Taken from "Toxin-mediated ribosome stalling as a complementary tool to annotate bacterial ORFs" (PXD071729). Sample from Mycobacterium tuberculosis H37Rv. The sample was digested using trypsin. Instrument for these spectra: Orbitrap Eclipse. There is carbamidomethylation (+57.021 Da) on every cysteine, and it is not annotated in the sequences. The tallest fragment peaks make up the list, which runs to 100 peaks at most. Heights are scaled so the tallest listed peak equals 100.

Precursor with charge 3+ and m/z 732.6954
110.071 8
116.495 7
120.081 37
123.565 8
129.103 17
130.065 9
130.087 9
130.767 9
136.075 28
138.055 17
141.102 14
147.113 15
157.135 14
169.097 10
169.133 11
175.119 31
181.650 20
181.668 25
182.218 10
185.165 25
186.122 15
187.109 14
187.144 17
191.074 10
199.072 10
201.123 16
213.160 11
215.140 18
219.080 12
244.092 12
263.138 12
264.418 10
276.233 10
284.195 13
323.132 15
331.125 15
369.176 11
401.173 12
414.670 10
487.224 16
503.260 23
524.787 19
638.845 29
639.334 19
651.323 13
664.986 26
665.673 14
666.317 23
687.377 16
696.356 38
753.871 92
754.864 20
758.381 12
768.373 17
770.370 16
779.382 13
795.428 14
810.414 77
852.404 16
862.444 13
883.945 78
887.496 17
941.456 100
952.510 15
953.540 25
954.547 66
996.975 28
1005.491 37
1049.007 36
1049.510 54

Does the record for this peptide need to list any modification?
Modifications to report: none.

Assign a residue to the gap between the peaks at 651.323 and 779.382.
Here the gap is 128.059, a match for glutamine (Q) with its residue mass of 128.059.

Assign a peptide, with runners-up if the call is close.
VSQDFLDDLDRLQANYAGR, 0.99

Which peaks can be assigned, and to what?
175.12 (y1), 651.32 (y6), 779.38 (y7), 524.79 (y9^2), 638.85 (y11^2), 696.36 (y12^2), 753.87 (y13^2), 810.41 (y14^2), 883.95 (y15^2), 941.46 (y16^2), 1005.49 (y17^2), 1049.01 (y18^2), 187.11 (b2), 996.98 (y17-17^2), 169.10 (b2-18), 244.09 (QD internal), 331.13 (SQD internal), 120.08 (Imm-F), 136.08 (Imm-Y), 1049.51 (y18^2 M+1)